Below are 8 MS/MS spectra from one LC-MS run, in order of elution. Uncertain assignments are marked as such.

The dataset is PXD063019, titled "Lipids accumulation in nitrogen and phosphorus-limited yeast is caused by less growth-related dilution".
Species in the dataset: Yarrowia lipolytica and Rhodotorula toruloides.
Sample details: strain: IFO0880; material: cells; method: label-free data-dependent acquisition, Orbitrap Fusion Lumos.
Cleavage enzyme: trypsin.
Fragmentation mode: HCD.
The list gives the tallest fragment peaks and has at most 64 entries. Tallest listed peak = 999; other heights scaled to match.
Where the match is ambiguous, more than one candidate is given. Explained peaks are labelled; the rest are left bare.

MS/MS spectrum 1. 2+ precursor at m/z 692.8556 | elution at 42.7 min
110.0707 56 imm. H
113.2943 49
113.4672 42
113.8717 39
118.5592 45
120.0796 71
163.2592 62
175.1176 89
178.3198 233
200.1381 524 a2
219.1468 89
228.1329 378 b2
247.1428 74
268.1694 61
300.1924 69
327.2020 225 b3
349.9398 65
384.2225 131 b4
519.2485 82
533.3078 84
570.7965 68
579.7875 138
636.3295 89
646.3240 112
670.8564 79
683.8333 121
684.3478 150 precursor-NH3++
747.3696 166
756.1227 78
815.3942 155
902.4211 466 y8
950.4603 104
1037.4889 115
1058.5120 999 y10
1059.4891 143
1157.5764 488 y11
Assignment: NLVGVTHTTDEAK
ID confidence: 0.85
Next best: another sequence or form (0.15)
PTMs: none
Precursor error: -2.0 ppm

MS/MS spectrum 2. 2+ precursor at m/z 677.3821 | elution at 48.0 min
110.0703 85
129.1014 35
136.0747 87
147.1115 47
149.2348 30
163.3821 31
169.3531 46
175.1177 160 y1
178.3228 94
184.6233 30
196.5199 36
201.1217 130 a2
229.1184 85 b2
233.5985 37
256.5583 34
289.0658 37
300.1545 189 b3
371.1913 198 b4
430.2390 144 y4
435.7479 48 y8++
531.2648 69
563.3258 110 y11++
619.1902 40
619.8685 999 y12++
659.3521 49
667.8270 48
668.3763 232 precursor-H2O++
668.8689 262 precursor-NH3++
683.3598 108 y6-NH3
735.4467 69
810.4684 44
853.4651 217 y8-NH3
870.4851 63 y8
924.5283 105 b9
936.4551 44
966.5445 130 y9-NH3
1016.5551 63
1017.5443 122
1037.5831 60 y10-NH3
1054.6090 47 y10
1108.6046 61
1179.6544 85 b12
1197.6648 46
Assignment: DLAALGINRPASR
ID confidence: 0.98
PTMs: none
Precursor error: -2.1 ppm

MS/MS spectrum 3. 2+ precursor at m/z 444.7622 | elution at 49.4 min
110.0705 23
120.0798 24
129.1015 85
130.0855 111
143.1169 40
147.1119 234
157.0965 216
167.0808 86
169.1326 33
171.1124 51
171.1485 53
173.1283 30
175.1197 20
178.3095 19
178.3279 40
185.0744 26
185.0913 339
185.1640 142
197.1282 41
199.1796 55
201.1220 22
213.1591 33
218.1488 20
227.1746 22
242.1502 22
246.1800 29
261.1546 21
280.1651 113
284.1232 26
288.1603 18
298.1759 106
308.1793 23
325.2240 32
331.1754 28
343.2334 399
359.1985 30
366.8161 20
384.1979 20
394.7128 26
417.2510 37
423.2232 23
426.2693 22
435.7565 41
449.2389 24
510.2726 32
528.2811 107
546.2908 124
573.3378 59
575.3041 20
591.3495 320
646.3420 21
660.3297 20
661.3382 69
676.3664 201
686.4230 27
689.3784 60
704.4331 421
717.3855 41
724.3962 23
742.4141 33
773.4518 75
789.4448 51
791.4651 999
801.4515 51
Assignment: unassigned

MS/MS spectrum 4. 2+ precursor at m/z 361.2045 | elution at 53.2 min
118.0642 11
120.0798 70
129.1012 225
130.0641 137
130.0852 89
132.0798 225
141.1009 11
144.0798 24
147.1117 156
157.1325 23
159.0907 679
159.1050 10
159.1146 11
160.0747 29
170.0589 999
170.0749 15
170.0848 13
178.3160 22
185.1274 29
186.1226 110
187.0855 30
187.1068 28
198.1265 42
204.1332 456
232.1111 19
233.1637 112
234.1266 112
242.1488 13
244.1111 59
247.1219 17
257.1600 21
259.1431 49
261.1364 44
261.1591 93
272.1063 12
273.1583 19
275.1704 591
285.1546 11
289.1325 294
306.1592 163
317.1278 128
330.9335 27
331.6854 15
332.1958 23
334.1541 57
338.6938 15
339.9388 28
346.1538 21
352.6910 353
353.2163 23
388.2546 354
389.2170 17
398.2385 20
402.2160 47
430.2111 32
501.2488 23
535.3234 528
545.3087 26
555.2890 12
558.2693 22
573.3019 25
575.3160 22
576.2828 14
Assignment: none found

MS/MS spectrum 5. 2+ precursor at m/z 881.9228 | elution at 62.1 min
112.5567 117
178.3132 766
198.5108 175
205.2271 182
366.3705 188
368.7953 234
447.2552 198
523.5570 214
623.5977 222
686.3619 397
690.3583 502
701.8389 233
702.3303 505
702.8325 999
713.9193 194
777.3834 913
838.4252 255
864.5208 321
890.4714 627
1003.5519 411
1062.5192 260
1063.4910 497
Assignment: unassigned

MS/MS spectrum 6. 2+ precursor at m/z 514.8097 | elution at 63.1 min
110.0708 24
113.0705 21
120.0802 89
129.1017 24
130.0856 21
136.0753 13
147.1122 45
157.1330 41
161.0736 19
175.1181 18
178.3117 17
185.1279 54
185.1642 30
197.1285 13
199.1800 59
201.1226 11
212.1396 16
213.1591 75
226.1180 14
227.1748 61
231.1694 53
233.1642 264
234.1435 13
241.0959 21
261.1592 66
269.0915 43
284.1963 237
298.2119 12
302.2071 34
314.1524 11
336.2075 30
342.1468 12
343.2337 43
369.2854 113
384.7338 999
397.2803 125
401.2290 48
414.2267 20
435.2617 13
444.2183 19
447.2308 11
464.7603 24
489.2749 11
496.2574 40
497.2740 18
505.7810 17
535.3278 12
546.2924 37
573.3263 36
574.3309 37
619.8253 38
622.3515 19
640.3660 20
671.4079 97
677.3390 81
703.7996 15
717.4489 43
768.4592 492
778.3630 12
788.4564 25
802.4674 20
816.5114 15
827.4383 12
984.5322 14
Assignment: unassigned

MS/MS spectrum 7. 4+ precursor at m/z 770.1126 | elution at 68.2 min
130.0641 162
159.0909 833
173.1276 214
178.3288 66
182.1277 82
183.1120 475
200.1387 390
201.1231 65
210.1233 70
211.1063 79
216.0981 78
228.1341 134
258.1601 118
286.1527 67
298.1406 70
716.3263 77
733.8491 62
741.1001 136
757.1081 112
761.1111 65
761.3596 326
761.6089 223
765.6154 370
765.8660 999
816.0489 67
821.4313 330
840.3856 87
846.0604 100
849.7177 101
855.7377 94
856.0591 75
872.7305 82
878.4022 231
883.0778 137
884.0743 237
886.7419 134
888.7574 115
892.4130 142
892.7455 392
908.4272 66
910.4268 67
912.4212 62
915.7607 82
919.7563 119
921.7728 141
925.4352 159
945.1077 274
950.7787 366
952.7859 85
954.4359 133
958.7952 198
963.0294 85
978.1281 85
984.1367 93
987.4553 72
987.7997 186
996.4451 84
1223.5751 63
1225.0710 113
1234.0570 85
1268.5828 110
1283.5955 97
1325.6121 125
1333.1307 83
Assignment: no reliable match

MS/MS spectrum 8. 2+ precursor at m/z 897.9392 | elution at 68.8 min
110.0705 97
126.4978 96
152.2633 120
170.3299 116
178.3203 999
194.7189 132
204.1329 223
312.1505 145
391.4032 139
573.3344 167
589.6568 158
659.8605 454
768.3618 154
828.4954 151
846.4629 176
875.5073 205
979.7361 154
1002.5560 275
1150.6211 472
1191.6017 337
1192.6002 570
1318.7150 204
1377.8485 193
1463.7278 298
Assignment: no reliable match